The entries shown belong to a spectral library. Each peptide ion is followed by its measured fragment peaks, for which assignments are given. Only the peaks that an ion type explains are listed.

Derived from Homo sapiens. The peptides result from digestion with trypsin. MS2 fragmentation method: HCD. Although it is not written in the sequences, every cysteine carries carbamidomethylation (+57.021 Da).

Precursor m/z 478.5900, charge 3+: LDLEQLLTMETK
(129.103 9.3) "y1-18"
(147.113 8.4) "y1"
(201.124 20.3) "a2"
(205.101 9.2) "int TM-28"
(214.155 2.5) "int QL-28"
(215.139 8.4) "int LT"
(229.119 19.0) "b2"
(230.151 6.1) "y2-18"
(233.096 8.7) "int TM"
(240.098 7.1) "int EQ-18"
(242.151 3.4) "int QL"
(243.135 14.0) "int LE"
(248.161 38.6) "y2"
(258.108 8.4) "int EQ"
(342.203 15.3) "b3"
(353.183 7.5) "y6-17^2"
(359.195 15.8) "y3-18"
(362.138 9.3) "int TME"
(371.192 15.0) "int LEQ"
(377.203 13.3) "y3"
(443.252 2.3) "a4"
(453.237 10.3) "b4-18"
(471.247 17.5) "b4"
(473.254 2.4) "y8-18^2"
(484.276 2.6) "int LEQL"
(486.220 10.7) "int DLEQ"
(508.245 27.9) "y4"
(581.296 8.0) "b5-18"
(582.283 7.8) "b5-17"
(591.282 5.9) "y5-18"
(599.307 30.7) "b5"
(609.293 100.0) "y5"
(704.368 13.0) "y6-18"
(712.388 16.4) "b6"
(722.378 38.4) "y6"
(817.448 8.4) "y7-18"
(835.462 9.4) "y7"
(946.502 2.3) "y8-17"
ID confidence: confident, 99%

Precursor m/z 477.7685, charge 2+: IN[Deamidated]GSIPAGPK
(101.072 2.0) "int AG-28"
(129.066 5.1) "int AG"
(129.103 1.6) "y1-18"
(130.087 1.4) "y1-17"
(147.113 2.2) "y1"
(201.124 5.2) "a2"
(229.119 9.0) "b2"
(244.166 1.9) "y2"
(260.089 1.8) "int N[Deamidated]GS"
(301.187 4.6) "y3"
(345.178 1.0) "a4"
(355.162 5.2) "b4-18"
(373.172 2.2) "b4"
(469.278 34.0) "y5"
(582.362 7.5) "y6"
(669.394 8.7) "y7"
(726.416 24.8) "y8"
(823.433 8.6) "y9-18"
(841.443 100.0) "y9"
ID confidence: confident, 99%